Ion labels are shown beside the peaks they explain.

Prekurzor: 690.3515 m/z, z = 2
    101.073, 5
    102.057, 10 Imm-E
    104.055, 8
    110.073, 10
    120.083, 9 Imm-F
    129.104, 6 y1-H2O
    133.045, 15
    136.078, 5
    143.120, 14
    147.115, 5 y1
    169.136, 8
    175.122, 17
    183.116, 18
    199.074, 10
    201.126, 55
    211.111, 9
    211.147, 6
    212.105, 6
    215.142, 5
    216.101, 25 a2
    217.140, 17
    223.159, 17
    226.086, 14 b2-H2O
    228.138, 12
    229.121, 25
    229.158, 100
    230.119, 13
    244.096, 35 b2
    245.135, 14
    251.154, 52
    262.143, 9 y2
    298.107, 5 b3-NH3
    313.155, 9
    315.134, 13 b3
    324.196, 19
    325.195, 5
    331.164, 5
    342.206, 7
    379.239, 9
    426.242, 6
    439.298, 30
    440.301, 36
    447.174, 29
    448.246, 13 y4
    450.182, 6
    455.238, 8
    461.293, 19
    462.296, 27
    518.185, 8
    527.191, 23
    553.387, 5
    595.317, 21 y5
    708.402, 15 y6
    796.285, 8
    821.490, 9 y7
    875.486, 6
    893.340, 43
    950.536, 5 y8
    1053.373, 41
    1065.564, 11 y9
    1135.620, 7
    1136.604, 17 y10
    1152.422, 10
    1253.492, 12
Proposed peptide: NEADQ(deam)LIFSVDK
ID confidence: confident
Modified residues: deamidation on Q5
Calculated monoisotopic mass: 1378.6616 Da
Intensity explained: 21%
Protein match: Chaperone protein DnaK (dnaK, A0A1D2KP24)
Protein positions: 507-518
Species: Brochothrix thermosphacta
Observed mass: 1378.688 Da

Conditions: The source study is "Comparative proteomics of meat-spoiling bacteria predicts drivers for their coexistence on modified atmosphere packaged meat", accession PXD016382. Recorded for this sample: material: bacterial cells; medium: meat simulation medium; time: exponential growth phase. Proteins were subjected to digestion with trypsin. Instrument and fragmentation method: Q Exactive HF-X, HCD.